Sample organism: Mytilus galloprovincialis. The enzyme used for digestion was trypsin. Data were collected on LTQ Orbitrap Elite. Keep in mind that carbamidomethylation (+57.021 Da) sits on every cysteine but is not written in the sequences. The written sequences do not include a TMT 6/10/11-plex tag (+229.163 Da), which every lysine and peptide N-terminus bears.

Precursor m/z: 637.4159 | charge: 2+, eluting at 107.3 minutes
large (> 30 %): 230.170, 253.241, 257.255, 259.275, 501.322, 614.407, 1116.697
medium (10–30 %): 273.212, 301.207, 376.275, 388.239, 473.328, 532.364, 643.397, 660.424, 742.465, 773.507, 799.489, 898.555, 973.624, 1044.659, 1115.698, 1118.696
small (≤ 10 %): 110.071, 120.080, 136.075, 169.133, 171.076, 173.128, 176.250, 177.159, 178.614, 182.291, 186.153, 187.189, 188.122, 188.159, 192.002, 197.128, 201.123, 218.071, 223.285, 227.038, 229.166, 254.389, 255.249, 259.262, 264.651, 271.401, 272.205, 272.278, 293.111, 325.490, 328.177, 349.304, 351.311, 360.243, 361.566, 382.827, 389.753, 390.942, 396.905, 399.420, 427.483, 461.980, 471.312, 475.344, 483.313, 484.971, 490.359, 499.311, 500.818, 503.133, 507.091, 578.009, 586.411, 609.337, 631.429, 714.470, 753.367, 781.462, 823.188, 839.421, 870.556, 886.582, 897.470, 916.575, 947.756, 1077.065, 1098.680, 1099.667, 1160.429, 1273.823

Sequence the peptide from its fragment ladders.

The precursor is at m/z 637.4159, its charge is 2+, and its neutral mass is 1272.817 Da.

Starting from water plus a proton (19.018), the y series reads from the C-terminus:
y1 376.275: +357.257 = K(+229.16)
y2 475.344: +99.069 = V
y3 532.364: +57.020 = G
y4 660.424: +128.060 = Q
y5 773.507: +113.083 = L/I
y7 973.624: +200.117 = a gap (could be L/I + S, or T + V, in either order)
MH+ minus the last y ion: 300.20 = A with the terminal +229.16

From a start of one proton (1.007), the b ions read from the N-terminal end:
b1 301.207: +300.200 = A with the terminal +229.16
b2 388.239: +87.032 = S
b3 501.322: +113.083 = L/I
b4 614.407: +113.085 = L/I
b5 742.465: +128.058 = Q
b6 799.489: +57.024 = G
b7 898.555: +99.066 = V
Subtract the last b ion from the whole peptide (MH+, less water): 357.26 = K(+229.16)

The matching sequence is ASLIQGVK, which has a calculated mass of 1272.817 Da. Caveat: nothing in these steps tells L from I.

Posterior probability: 99%
Fragment ions: intact tag at 230.170; b3 at 501.322; b4 at 614.407; y4 at 660.424; b2 at 388.239; y3 at 532.364; b5 at 742.465; b6 at 799.489; y1 at 376.275; a3 at 473.328; y5 at 773.507; y7 at 973.624; a1 at 273.212; b1 at 301.207; y4-NH3 at 643.397; b7 at 898.555; precursor at 1273.823; a7 at 870.556; a4 at 586.411; y2 at 475.344; a5 at 714.470; a2 at 360.243; b3-H2O at 483.313